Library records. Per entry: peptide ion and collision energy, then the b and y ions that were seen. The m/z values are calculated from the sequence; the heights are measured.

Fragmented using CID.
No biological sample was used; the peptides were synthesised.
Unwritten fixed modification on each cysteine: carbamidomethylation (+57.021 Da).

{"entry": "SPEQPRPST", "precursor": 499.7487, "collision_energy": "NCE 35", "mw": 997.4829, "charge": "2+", "mzs": [185.092,279.156,304.150,314.135,396.704,407.706,440.220,442.193,456.233,460.251,539.246,557.304,685.363,695.347,814.405], "intensities": [80,40,90,110,20,20,80,330,270,40,10,1000,200,110,130], "label": ["b_2","y_5 2+","y_3","b_3","b_7 2+","y_7 2+","b_8 2+","b_4","y_8 2+","y_4","b_5","y_5","y_6","b_6","y_7"]}

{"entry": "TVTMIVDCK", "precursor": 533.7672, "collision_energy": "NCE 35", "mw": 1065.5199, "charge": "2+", "mzs": [201.123,302.171,307.143,317.665,422.170,433.212,483.243,521.239,546.296,634.323,645.364,760.391,765.363,866.411,920.422], "intensities": [170,110,100,10,190,160,10,230,60,170,90,60,210,1000,20], "label": ["b_2","b_3","y_2","y_5 2+","y_3","b_4","y_8 2+","y_4","b_5","y_5","b_6","b_7","y_6","y_7","b_8"]}

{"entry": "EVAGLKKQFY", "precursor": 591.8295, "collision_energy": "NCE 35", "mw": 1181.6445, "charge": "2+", "mzs": [182.081,229.118,300.155,329.150,357.177,413.745,427.758,442.255,457.208,470.261,477.774,501.293,527.308,585.303,713.398,726.451,826.482,854.509,883.504,954.541,1001.578], "intensities": [39,78,20,255,39,20,20,177,39,157,1000,255,353,118,314,137,59,157,216,255,20], "label": ["y_1","b_2","b_3","y_2","b_4","y_6 2+","b_8 2+","y_7 2+","y_3","b_5","y_8 2+","b_9 2+","y_9 2+","y_4","y_5","b_7","y_6","b_8","y_7","y_8","b_9"]}

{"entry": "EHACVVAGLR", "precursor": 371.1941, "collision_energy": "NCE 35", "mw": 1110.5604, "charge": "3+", "mzs": [175.119,208.634,258.169,288.203,299.126,307.703,345.224,348.660,384.179,412.690,416.262,469.232,498.177,515.330,597.245,696.313], "intensities": [100,100,110,30,80,10,320,930,210,30,1000,10,30,110,270,60], "label": ["y_1","y_4 2+","y_5 2+","y_2","b_5 2+","y_6 2+","y_3","b_6 2+","b_7 2+","b_8 2+","y_4","b_9 2+","b_4","y_5","b_5","b_6"]}

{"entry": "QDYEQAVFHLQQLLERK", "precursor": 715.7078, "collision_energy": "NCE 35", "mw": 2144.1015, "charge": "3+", "mzs": [244.093,303.214,432.257,514.317,545.341,582.846,656.380,658.425,680.320,705.914,735.294,741.433,786.483,805.462,869.984,914.542,951.515,1000.005,1009.029,1027.626], "intensities": [40,160,40,120,80,240,880,120,40,640,120,1000,120,1000,440,80,680,120,160,40], "label": ["b_2","y_2","y_3","y_8 2+","y_4","y_9 2+","y_10 2+","y_5","b_11 2+","y_11 2+","b_6","y_12 2+","y_6","y_13 2+","y_14 2+","y_7","y_15 2+","b_16 2+","y_16 2+","y_8"]}

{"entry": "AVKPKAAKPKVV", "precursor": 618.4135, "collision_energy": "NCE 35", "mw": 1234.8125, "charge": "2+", "mzs": [299.208,442.302,446.292,469.313,510.340,524.355,533.361,559.874,570.397,582.895,595.393,641.434,666.430,712.472,794.525,840.567,937.619,1019.672,1065.714], "intensities": [10,160,20,60,480,90,470,750,50,20,70,50,90,100,200,40,1000,30,20], "label": ["b_3","y_4","b_9 2+","y_9 2+","b_10 2+","b_5","y_10 2+","b_11 2+","y_5","y_11 2+","b_6","y_6","b_7","y_7","b_8","y_8","y_9","b_10","y_10"]}

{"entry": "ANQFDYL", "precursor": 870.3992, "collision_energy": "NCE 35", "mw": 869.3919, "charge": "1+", "mzs": [314.146,461.214,557.261,576.241,685.319,739.305,799.362], "intensities": [30,70,60,200,90,1000,40], "label": ["b_3","b_4","y_4","b_5","y_5","b_6","y_6"]}

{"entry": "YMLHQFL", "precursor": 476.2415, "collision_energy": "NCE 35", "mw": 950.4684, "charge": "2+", "mzs": [279.170,295.111,329.190,394.710,407.229,408.195,410.694,544.288,545.254,657.372,673.313,788.412,820.381], "intensities": [120,300,20,30,70,50,180,120,130,1000,160,120,500], "label": ["y_2","b_2","y_5 2+","y_6 2+","y_3","b_3","b_6 2+","y_4","b_4","y_5","b_5","y_6","b_6"]}

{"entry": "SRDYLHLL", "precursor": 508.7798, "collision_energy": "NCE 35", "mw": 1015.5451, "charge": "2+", "mzs": [245.186,359.167,382.245,386.690,443.233,635.315,658.392,772.374,773.419,885.458], "intensities": [70,30,60,1000,700,190,10,230,100,10], "label": ["y_2","b_3","y_3","b_6 2+","b_7 2+","b_5","y_5","b_6","y_6","b_7"]}

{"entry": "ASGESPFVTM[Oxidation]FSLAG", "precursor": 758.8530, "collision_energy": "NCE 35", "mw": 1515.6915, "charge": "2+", "mzs": [345.140,347.193,432.173,494.261,529.225,641.296,676.294,742.344,775.362,841.412,876.410,1023.445,1085.534,1170.514,1172.566,1257.546,1370.630], "intensities": [78,20,177,59,20,157,628,1000,824,98,98,98,432,98,157,78,137], "label": ["b_4","y_4","b_5","y_5","b_6","y_6","b_7","y_7","b_8","y_8","b_9","b_10","y_10","b_11","y_11","b_12","b_13"]}

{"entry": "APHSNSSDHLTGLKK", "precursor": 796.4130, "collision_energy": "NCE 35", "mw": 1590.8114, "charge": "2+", "mzs": [306.156,445.313,546.361,594.263,602.771,643.839,659.445,681.295,712.368,723.360,760.894,911.531,998.563,1046.465,1085.595,1147.513,1199.638,1286.670,1317.618,1423.729], "intensities": [10,20,40,20,10,20,60,10,1000,110,50,10,20,30,30,20,50,70,30,10], "label": ["b_3","y_4","y_5","b_6","b_12 2+","y_12 2+","y_6","b_7","y_13 2+","b_14 2+","y_14 2+","y_8","y_9","b_10","y_10","b_11","y_11","y_12","b_13","y_13"]}